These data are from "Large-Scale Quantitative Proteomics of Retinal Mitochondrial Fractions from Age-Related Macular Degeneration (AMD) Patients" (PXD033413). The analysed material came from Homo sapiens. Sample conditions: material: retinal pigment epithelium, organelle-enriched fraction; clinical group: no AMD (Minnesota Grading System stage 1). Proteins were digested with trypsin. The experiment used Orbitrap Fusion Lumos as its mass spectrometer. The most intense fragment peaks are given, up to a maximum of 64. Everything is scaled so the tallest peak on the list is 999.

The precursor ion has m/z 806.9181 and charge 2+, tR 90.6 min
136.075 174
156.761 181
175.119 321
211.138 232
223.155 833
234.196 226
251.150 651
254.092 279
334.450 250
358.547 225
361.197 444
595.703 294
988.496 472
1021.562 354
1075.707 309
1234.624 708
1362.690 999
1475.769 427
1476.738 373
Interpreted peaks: 175.119 [y1] | 223.155 [a2] | 251.150 [b2] | 361.197 [b3-H2O] | 988.496 [y8] | 1234.624 [y10] | 1362.690 [y11] | 1475.769 [y12]
Hits:
1. HLQFVEEEAELLR (90%)
Formula: C72H113N19O23; Bonds covered: 5 of 12; Neutral mass: 1611.822 Da; Residues whose order the peaks leave open: F4-V5, E6-L12